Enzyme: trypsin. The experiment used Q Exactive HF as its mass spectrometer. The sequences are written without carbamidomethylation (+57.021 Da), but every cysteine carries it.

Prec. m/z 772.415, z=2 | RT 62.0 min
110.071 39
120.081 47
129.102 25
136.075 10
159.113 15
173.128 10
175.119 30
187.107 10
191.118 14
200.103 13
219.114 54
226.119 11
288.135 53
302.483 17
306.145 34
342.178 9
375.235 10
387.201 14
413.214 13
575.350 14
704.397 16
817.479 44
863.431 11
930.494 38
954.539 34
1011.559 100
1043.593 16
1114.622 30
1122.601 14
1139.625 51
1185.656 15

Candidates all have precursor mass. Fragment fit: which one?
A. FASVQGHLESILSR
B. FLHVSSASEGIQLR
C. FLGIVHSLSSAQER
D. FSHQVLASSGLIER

(A)

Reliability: 0.99
Marked peaks: immonium H at 110.07, immonium F at 120.08, internal-SV-28 at 159.11, y1 at 175.12, internal-SV at 187.11, a2 at 191.12, b2 at 219.11, b3-18 at 288.14, b3 at 306.15, y3 at 375.24, b4-18 at 387.20, y5 at 575.35, y6 at 704.40, y7 at 817.48, y8 at 954.54, y9 at 1011.56, y10-17 at 1122.60, y10 at 1139.63